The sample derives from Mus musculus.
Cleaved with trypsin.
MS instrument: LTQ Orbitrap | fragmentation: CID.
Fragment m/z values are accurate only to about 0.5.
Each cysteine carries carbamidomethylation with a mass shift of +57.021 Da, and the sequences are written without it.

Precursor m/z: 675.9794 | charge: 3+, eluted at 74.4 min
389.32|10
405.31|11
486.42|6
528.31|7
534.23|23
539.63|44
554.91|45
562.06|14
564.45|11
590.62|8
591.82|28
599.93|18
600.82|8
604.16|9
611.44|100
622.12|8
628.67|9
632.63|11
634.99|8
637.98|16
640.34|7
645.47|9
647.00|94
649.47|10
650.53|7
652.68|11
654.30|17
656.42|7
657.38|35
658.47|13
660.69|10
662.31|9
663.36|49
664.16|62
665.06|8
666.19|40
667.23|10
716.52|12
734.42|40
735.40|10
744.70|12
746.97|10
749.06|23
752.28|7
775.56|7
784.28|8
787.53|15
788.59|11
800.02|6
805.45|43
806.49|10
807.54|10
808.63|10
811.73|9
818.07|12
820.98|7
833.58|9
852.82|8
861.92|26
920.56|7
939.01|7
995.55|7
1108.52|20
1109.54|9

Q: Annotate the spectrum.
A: 405.31 is y3, 534.23 is y4, 554.91 is b9 2+, 611.44 is b10 2+, 637.98 is b11-H2O 2+, 647.00 is b11 2+, 654.30 is y11 2+, 663.36 is y5, 734.42 is y6, 735.40 is y6 iso1, 746.97 is b13 2+, 805.45 is y7, 806.49 is y7 iso1, 811.73 is b14 2+, 861.92 is b15 2+, 920.56 is y16 2+, 995.55 is b8, 1108.52 is b9, 1109.54 is b9 iso1

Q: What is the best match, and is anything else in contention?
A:
- WCSSTPFELIAAEETER, high, 99%

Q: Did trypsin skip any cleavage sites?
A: None.